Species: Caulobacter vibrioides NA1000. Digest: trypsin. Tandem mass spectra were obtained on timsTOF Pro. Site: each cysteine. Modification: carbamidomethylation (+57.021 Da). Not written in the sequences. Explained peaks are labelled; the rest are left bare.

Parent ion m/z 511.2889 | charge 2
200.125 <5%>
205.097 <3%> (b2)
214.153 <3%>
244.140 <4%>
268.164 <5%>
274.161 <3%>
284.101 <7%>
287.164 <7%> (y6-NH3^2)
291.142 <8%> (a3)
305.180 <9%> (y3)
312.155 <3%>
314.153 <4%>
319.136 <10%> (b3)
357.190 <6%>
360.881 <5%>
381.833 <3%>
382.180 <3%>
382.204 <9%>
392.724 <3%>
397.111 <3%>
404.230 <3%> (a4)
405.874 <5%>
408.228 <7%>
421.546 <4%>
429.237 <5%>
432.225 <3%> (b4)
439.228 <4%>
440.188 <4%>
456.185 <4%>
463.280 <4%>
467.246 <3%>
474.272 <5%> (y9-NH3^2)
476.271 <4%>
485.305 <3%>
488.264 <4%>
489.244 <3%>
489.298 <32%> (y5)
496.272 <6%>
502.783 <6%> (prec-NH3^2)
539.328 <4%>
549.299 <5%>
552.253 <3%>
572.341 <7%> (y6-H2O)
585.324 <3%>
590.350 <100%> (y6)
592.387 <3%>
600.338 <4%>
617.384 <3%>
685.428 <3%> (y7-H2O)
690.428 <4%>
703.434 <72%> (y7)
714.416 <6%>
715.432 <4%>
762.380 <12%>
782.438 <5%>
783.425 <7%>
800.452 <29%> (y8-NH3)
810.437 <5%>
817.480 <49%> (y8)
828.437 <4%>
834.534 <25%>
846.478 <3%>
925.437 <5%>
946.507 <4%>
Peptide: GFNLTALSAK (99%)
Modifications: none
Bonds covered: 5 of 9
From protein: Pentapeptide repeat protein (CCNA_02343, A0A0H3C8U2)
Organism: Caulobacter vibrioides
Order taken from the database: G1-F2, A6-L7, S8-K10